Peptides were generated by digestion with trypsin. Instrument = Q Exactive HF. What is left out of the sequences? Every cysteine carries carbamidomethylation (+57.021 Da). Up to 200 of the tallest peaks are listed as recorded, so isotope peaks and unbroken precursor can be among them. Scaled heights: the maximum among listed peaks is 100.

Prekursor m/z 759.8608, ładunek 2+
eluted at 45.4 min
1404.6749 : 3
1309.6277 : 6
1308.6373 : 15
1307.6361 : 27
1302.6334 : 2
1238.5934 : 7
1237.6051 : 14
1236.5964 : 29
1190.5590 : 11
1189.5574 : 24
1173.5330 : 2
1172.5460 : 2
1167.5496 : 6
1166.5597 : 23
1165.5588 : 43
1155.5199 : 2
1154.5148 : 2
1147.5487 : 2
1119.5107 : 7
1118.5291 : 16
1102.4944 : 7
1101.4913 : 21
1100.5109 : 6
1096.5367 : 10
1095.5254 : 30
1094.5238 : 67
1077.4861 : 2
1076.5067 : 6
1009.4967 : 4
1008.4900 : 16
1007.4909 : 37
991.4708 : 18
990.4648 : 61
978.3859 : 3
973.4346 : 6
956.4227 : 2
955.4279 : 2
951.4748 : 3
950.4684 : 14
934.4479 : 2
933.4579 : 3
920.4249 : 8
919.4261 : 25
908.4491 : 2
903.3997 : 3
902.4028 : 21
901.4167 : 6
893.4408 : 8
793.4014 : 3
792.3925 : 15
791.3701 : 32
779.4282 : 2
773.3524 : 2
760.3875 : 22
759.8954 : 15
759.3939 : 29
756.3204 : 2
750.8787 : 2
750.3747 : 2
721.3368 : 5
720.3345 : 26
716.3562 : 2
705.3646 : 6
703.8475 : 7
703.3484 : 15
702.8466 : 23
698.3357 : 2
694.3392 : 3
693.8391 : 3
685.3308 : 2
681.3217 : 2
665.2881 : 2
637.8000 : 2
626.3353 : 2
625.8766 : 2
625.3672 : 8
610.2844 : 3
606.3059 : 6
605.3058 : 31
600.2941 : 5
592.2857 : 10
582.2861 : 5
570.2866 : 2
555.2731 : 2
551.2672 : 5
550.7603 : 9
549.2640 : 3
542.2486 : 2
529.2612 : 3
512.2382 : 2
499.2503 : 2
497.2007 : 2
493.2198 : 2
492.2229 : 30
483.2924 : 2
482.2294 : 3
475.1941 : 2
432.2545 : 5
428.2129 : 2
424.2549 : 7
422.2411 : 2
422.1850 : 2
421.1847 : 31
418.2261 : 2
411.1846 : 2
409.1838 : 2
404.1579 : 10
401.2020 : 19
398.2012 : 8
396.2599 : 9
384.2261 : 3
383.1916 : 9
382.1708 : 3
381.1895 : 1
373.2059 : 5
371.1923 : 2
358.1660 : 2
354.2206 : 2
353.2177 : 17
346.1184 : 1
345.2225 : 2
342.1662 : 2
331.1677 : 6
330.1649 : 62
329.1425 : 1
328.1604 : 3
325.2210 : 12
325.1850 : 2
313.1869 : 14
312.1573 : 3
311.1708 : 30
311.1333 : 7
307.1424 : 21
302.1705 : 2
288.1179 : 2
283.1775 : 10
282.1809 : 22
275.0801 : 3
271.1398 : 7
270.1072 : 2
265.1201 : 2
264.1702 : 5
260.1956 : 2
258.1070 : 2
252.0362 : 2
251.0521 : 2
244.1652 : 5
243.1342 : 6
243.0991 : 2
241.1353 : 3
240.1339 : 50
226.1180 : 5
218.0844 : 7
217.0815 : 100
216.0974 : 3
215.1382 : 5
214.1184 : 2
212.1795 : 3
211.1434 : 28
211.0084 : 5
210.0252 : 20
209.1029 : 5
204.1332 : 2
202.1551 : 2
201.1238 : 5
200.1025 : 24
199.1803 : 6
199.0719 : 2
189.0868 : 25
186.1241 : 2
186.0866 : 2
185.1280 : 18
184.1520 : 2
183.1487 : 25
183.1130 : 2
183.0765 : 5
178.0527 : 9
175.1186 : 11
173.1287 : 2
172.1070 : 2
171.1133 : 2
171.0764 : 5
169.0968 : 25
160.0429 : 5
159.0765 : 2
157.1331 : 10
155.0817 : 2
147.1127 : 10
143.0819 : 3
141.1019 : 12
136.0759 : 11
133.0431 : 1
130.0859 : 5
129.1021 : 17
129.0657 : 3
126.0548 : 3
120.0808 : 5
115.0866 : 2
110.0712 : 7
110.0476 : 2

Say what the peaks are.
b2 217.0815, b3 330.1649, y9 990.4648, y7 791.3701, y3 421.1847, y5 605.3058, y4 492.2229, y6 720.3345, y8 919.4261, a2 189.0868, int. AQ 200.1025, y11 1189.5574, y2 307.1424, y10-NH3 1101.4913, y8-NH3 902.4028, b4 401.2020, y9 isotope 991.4708, int. LA 185.1280, y1-H2O 129.1021, y10 1118.5291, int. LAQ 313.1869, y11 isotope 1190.5590, y1 147.1127, y3-NH3 404.1579, int. LA-CO 157.1331, y10-H2O 2+ 550.7603, b4-H2O 383.1916, y8 isotope 920.4249, y10-NH3 isotope 1102.4944, int. AQA 271.1398, b2 isotope 218.0844, y8-H2O 901.4167, b3 isotope 331.1677, int. EL 243.1342, y5 isotope 606.3059, y9-NH3 973.4346, y10-H2O 1100.5109, y1-NH3 130.0859, b6-H2O 582.2861, b6 600.2941, a4 373.2059, y10-H2O 2+ isotope 551.2672, y6 isotope 721.3368, int. EL-CO 215.1382, b5 529.2612, y8-NH3 isotope 903.3997, b3-H2O 312.1573, int. LAQA 384.2261, int. NC 275.0801, int. QAQ 328.1604, int. AN 186.0866, y4-NH3 475.1941, y12 1302.6334, int. ADLA 371.1923, b2-H2O 199.0719, a3 302.1705, int. AQ-CO 172.1070, int. QADL 428.2129, y3 isotope 422.1850, b5-NH3 512.2382, y7-H2O 773.3524, C(cam) immonium 133.0431, int. ANC 346.1184

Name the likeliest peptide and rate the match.
SELAQAQADLANCK - good, 90%

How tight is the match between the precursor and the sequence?
Referenced to the computed m/z of 759.8645, the error is -4.8 ppm.

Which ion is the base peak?
That peak, m/z 217.0815, is b2: the first 2 residues (SE), charge 1+.

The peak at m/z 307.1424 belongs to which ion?
The peak at m/z 307.1424 belongs to y2, i.e. the last 2 residues (CK), charge 1+.

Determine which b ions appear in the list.
b2, b3, b4, b5 and b6.